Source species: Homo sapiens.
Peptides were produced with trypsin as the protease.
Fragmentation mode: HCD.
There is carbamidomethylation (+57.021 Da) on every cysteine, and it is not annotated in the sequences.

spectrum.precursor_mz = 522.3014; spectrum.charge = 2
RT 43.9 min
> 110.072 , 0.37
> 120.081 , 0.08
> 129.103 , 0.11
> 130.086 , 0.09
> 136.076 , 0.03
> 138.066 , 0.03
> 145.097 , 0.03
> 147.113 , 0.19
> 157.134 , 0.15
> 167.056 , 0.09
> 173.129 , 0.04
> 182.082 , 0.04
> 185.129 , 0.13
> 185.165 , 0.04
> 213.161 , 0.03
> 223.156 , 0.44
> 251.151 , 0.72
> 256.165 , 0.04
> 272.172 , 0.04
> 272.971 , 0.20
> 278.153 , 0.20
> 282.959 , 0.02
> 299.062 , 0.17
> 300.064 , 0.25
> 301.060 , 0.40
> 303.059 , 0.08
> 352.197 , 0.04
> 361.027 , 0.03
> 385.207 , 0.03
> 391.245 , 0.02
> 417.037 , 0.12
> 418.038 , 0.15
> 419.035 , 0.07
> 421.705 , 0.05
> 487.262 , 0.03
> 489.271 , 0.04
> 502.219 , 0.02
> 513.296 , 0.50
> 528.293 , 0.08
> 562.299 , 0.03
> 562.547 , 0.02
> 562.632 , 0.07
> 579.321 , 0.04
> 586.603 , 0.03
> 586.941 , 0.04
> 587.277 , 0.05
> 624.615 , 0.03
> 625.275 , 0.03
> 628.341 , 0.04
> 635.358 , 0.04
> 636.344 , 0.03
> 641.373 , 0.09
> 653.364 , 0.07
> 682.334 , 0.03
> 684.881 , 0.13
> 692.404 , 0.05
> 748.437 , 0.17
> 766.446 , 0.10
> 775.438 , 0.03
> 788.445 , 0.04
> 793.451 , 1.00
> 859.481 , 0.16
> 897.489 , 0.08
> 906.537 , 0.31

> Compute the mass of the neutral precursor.
1042.588 Da = 2 × (m/z − 1.00728).

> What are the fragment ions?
{"110.072": "imm(H)", "129.103": "y1-H2O", "130.086": "y1-NH3", "147.113": "y1", "223.156": "a2", "251.151": "b2", "278.153": "y2", "352.197": "b3", "513.296": "p-H2O^2", "562.299": "y5-NH3", "579.321": "y5", "635.358": "b6-H2O", "653.364": "b6", "692.404": "y6", "748.437": "b7-H2O", "766.446": "b7", "775.438": "y7-H2O", "793.451": "y7", "897.489": "b8", "906.537": "y8"}

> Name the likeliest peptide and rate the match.
- HLTLTSIMK [confident]

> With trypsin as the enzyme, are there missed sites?
Missed sites: 0.

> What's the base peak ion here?
Peak at m/z 793.451, assigned y7: the last 7 residues (TLTSIMK), charge 1+.